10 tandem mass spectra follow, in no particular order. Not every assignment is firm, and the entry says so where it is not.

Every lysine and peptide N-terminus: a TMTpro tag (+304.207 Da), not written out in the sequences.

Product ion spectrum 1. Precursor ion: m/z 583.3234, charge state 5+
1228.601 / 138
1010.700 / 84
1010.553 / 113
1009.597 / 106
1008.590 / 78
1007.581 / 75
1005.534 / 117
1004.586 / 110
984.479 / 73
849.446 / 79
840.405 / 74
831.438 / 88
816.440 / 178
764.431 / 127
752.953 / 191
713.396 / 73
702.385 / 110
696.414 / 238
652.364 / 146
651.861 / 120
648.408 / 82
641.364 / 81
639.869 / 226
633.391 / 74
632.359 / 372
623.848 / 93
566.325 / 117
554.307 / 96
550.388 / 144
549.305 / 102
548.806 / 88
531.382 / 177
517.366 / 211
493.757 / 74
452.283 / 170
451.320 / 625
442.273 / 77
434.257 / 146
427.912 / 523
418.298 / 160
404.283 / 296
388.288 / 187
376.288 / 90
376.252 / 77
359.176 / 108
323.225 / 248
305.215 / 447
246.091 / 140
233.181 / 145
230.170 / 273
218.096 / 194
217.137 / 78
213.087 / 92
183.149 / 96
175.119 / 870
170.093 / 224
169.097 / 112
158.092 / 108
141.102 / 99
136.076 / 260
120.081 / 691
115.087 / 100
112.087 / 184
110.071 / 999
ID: VLMATNRPDTLDPALMRPGRLDR
Probability: 0.90
Modifications: only the fixed ones | Order taken from the database: A4-D9, L11-D12, P13-D22
Fragment annotation: 175.119 [y1] | 641.364 [y11^2] | 427.912 [y11^3] | 404.283 [b1] | 517.366 [b2] | 648.408 [b3] | 651.861 [b9^2] | 702.385 [b10^2] | 816.440 [b12^2] | 158.092 [y1-NH3] | 548.806 [y9-NH3^2] | 632.359 [y11-H2O^2] | 376.288 [a1] | 112.087 [Imm-R-NH3] | 305.215 [whole tag] | 549.305 [y9-NH3^2 iso1] | 652.364 [b9^2 iso1]

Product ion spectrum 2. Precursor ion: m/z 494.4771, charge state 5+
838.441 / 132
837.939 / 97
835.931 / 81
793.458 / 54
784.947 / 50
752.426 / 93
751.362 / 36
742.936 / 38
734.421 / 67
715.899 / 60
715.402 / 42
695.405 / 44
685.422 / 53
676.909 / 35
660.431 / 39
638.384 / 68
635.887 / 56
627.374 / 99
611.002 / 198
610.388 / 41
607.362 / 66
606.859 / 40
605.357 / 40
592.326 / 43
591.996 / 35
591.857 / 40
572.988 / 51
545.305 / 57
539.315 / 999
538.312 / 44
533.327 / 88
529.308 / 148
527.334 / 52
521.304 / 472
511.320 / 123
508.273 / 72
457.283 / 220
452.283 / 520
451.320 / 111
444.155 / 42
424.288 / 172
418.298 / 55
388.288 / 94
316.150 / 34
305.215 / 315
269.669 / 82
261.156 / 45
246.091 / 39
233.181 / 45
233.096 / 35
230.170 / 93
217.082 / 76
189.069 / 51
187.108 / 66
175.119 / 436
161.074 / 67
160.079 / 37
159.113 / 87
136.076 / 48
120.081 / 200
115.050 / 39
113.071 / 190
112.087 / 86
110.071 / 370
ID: FSVGGMTDVAEIKGHRR
Probability: 0.99
Modifications: only the fixed ones | Order taken from the database: A10-R16
Fragment annotation: 175.119 [y1] | 635.887 [y8^2] | 685.422 [y9^2] | 457.283 [y9^3] | 742.936 [y10^2] | 793.458 [y11^2] | 529.308 [y11^3] | 572.988 [y12^3] | 591.996 [y13^3] | 611.002 [y14^3] | 452.283 [b1] | 539.315 [b2] | 638.384 [b3] | 695.405 [b4] | 752.426 [b5] | 508.273 [y4-NH3] | 527.334 [y6-NH3^2] | 591.857 [y7-NH3^2] | 627.374 [y8-NH3^2] | 676.909 [y9-NH3^2] | 784.947 [y11-NH3^2] | 521.304 [b2-H2O] | 734.421 [b5-H2O] | 424.288 [a1] | 511.320 [a2] | 610.388 [a3] | 115.050 [int GG] | 159.113 [int SV-CO] | 161.074 [int GM-CO] | 187.108 [int SV] | 189.069 [int GM] | 217.082 [int TD] | 233.096 [int MT] | 246.091 [int GGM] | 316.150 [int TDV] | 110.071 [Imm-H] | 112.087 [Imm-R-NH3] | 120.081 [Imm-F] | 305.215 [whole tag] | 592.326 [y13^3 iso1]

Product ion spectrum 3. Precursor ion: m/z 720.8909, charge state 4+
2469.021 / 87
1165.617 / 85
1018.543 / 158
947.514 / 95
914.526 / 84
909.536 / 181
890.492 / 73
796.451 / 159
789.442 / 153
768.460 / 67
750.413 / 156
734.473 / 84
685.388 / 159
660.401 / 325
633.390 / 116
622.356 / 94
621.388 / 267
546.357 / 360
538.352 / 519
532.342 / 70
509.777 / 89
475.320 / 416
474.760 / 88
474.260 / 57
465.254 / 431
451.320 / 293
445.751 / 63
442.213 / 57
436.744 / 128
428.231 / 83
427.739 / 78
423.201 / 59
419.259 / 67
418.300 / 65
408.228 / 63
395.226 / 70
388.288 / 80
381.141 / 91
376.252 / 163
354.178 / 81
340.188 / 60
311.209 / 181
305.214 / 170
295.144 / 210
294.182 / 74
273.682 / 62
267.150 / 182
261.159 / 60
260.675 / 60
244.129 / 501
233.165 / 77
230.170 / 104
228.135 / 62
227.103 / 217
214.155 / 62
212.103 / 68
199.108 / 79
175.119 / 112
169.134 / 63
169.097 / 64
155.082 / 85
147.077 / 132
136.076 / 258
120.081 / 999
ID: AVANETGAFFFLINGPEIM(+15.99)SK
Probability: 0.99
Modifications: oxidation on M19 | Order taken from the database: F10-I18
Fragment annotation: 451.320 [y1] | 538.352 [y2] | 685.388 [y3] | 376.252 [b1] | 475.320 [b2] | 546.357 [b3] | 660.401 [b4] | 789.442 [b5] | 890.492 [b6] | 947.514 [b7] | 1018.543 [b8] | 1165.617 [b9] | 260.675 [y2-H2O^2] | 621.388 [y3-CH4SO] | 734.473 [y4-CH4SO] | 340.188 [int PEI] | 408.228 [int FFL] | 423.201 [int GAFF] | 442.213 [int FFF] | 120.081 [Imm-F] | 305.214 [whole tag]

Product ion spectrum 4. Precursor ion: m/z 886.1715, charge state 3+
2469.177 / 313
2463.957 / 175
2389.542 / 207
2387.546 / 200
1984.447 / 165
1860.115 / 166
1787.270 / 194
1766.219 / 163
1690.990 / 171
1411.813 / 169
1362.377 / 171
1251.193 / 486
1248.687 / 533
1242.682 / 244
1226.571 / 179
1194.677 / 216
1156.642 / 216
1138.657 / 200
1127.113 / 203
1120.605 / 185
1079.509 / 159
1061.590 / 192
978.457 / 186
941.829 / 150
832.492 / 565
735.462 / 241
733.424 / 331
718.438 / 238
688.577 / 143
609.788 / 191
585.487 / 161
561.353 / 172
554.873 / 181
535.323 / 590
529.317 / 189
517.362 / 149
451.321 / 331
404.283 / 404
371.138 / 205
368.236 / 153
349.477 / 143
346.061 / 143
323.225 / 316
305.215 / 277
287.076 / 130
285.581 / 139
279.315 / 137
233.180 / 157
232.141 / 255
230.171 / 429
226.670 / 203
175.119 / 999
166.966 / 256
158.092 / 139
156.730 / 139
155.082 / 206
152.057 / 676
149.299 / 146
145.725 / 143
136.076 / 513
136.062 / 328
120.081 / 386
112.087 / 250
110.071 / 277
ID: VMPTVPTSQVTGPPPQPPPIRR
Probability: 0.90
Modifications: only the fixed ones | Order taken from the database: P3-T4, P6-Q9, V10-P13, P14-Q16, P17-R21
Fragment annotation: 175.119 [y1] | 735.462 [y6] | 368.236 [y6^2] | 529.317 [y9^2] | 1411.813 [y13] | 1061.590 [y20^2] | 1127.113 [y21^2] | 404.283 [b1] | 535.323 [b2] | 733.424 [b4] | 832.492 [b5] | 158.092 [y1-NH3] | 718.438 [y6-NH3] | 1194.677 [y11-NH3] | 561.353 [int PPPIR] | 112.087 [Imm-R-NH3] | 305.215 [whole tag]

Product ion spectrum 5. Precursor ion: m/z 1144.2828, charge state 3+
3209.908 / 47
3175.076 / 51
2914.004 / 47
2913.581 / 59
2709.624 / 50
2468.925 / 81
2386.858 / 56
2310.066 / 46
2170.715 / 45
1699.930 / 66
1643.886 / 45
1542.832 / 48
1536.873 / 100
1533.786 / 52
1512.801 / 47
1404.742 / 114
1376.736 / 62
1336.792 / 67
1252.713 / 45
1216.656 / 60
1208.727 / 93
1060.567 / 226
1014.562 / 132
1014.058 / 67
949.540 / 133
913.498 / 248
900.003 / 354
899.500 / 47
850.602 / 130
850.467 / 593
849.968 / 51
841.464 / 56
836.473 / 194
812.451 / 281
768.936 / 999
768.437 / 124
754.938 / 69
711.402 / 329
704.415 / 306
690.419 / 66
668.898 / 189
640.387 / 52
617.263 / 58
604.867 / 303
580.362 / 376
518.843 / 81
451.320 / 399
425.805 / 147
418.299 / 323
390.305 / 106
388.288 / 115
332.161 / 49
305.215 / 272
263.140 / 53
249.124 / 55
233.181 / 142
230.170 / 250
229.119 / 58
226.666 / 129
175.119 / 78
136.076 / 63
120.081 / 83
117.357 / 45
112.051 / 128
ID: IKWGDAGAEYVVESTGVFTTMEK
Probability: 0.99
Modifications: only the fixed ones | Order taken from the database: G4-D5, S14-T15, G16-V17
Fragment annotation: 451.320 [y1] | 580.362 [y2] | 711.402 [y3] | 812.451 [y4] | 913.498 [y5] | 1060.567 [y6] | 1216.656 [y8] | 1404.742 [y10] | 1533.786 [y11] | 418.299 [b1] | 850.602 [b2] | 425.805 [b2^2] | 518.843 [b3^2] | 1208.727 [b5] | 604.867 [b5^2] | 640.387 [b6^2] | 1336.792 [b7] | 668.898 [b7^2] | 704.415 [b8^2] | 1536.873 [b9] | 768.936 [b9^2] | 1699.930 [b10] | 850.467 [b10^2] | 900.003 [b11^2] | 949.540 [b12^2] | 1014.058 [b13^2] | 841.464 [b10-H2O^2] | 390.305 [a1] | 229.119 [int VE] | 249.124 [int FT] | 263.140 [int YV] | 120.081 [Imm-F] | 136.076 [Imm-Y] | 305.215 [whole tag] | 1014.562 [b13^2 iso1]

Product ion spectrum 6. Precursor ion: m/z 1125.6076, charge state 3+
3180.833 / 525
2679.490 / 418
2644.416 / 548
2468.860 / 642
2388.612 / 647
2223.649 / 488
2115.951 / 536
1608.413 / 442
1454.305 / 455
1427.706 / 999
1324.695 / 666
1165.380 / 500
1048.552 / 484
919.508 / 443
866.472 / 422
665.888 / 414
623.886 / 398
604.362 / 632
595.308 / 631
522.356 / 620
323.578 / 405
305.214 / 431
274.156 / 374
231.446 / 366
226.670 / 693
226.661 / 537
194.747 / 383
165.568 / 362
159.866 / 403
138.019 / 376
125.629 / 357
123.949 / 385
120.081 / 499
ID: EGILSDEIYCPPETAVLLGSYAVQAK
Probability: 0.60
Fragment annotation: 522.356 [y2] | 604.362 [b3] | 919.508 [b6] | 1048.552 [b7] | 1324.695 [b9] | 1427.706 [b10] | 595.308 [int PPETAV] | 305.214 [whole tag]

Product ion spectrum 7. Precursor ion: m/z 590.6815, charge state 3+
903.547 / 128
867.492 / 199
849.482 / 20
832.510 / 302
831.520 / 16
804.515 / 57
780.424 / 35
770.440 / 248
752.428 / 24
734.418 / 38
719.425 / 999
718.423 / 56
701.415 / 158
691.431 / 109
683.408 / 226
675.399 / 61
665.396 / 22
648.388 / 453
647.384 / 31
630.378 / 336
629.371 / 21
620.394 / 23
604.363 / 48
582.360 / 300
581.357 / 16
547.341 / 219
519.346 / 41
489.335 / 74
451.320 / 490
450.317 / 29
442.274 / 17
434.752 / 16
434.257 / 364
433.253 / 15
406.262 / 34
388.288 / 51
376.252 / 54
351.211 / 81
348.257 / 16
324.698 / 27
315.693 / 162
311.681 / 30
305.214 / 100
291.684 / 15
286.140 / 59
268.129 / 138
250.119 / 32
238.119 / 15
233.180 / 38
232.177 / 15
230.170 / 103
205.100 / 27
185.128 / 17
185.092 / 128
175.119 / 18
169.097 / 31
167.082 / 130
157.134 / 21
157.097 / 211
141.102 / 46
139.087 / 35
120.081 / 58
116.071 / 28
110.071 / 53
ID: EITALAPSTMK
Probability: 0.99
Modifications: only the fixed ones | Order taken from the database: none
Fragment annotation: 451.320 [y1] | 582.360 [y2] | 291.684 [y2^2] | 683.408 [y3] | 770.440 [y4] | 867.492 [y5] | 434.257 [b1] | 547.341 [b2] | 648.388 [b3] | 719.425 [b4] | 832.510 [b5] | 903.547 [b6] | 665.396 [y3-H2O] | 752.428 [y4-H2O] | 849.482 [y5-H2O] | 630.378 [b3-H2O] | 701.415 [b4-H2O] | 406.262 [a1] | 519.346 [a2] | 620.394 [a3] | 691.431 [a4] | 804.515 [a5] | 141.102 [int AP-CO] | 157.097 [int PS-CO] | 157.134 [int AL-CO] | 167.082 [int PS-H2O] | 169.097 [int AP] | 185.092 [int PS] | 185.128 [int AL] | 268.129 [int PST-H2O] | 286.140 [int PST] | 305.214 [whole tag]

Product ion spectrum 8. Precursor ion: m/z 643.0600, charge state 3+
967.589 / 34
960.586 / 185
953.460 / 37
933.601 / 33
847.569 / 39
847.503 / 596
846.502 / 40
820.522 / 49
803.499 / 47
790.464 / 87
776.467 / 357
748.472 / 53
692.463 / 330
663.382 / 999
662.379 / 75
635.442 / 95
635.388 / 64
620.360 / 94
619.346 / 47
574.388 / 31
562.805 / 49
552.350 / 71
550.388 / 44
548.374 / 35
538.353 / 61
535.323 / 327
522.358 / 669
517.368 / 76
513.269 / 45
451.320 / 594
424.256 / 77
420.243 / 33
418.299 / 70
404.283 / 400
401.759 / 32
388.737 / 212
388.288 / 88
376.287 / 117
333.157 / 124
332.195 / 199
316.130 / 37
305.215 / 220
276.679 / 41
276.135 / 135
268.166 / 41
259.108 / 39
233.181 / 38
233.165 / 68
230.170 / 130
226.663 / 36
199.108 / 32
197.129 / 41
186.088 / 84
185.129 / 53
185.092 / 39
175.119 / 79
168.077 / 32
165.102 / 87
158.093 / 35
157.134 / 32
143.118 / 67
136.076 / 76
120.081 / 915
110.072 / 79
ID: VMQLALFQGIAK
Probability: 0.99
Modifications: only the fixed ones | Order taken from the database: none
Fragment annotation: 451.320 [y1] | 522.358 [y2] | 635.442 [y3] | 692.463 [y4] | 820.522 [y5] | 967.589 [y6] | 404.283 [b1] | 535.323 [b2] | 663.382 [b3] | 776.467 [b4] | 847.503 [b5] | 960.586 [b6] | 803.499 [y5-NH3] | 376.287 [a1] | 635.388 [a3] | 748.472 [a4] | 157.134 [int LA-CO] | 158.093 [int QG-CO] | 185.129 [int LA] | 186.088 [int QG] | 276.135 [int FQ] | 332.195 [int ALF] | 333.157 [int FQG] | 120.081 [Imm-F] | 305.215 [whole tag]

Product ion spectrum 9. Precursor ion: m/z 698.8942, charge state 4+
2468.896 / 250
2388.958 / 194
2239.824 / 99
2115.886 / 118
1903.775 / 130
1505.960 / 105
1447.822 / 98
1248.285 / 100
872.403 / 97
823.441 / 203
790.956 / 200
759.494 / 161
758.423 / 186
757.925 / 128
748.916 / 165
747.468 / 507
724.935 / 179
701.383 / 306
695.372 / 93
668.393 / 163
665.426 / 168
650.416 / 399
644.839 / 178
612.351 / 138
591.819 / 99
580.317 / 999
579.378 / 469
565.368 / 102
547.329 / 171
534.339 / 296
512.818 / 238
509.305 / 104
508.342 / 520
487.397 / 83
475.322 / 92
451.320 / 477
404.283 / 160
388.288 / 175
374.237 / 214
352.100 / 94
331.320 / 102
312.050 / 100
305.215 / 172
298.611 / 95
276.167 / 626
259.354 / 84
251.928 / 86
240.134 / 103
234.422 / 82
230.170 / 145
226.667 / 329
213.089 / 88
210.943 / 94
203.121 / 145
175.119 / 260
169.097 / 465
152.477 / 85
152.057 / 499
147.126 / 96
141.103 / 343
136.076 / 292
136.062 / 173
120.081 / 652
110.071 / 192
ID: SKAECEILM(+15.99)M(+15.99)VGLPAAGK
Probability: 0.90
Modifications: oxidation on M9 and oxidation on M10 | Order taken from the database: S1-E4, C5-L13
Fragment annotation: 451.320 [y1] | 508.342 [y2] | 579.378 [y3] | 650.416 [y4] | 747.468 [y5] | 374.237 [y5^2] | 512.818 [b4^2] | 240.134 [int PAA] | 305.215 [whole tag]

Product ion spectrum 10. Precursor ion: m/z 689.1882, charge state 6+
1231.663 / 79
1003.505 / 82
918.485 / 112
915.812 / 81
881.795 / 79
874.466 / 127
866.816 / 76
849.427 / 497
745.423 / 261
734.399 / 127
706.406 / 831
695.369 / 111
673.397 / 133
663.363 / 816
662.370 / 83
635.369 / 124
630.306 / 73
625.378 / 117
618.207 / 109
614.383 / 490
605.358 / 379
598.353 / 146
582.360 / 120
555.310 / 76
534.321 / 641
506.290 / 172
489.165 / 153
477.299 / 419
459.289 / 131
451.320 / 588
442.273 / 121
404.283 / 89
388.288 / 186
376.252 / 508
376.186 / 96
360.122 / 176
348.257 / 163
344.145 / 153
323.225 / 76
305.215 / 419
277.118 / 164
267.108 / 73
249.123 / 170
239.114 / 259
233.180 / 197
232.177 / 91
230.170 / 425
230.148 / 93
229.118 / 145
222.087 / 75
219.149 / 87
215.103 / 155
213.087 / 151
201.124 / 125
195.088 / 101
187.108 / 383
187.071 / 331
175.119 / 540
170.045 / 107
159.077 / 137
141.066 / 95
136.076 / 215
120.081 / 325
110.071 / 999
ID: ATGEADVEFVTHEDAVAAM(+15.99)SKDKNNMQHR
Probability: 0.70
Other possibilities: ATGEADVEFVTHEDAVAAMSKDKNNM(+15.99)QHR, 0.20
Too few site-determining ions to place the modification firmly.
Fragment annotation under the best match: 175.119 [y1] | 1231.663 [y7] | 695.369 [y12^3] | 376.252 [b1] | 477.299 [b2] | 534.321 [b3] | 663.363 [b4] | 734.399 [b5] | 849.427 [b6] | 459.289 [b2-H2O] | 348.257 [a1] | 635.369 [a4] | 706.406 [a5] | 344.145 [int DVE] | 376.186 [int VEF] | 110.071 [Imm-H] | 120.081 [Imm-F] | 305.215 [whole tag]

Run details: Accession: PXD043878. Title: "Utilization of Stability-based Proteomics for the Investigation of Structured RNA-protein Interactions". Sample: Homo sapiens. Conditions of this sample: strain: LNCaP; material: nuclear lysate. Proteolytic enzyme: trypsin. The instrument was Orbitrap Exploris 480, and the fragmentation method was HCD.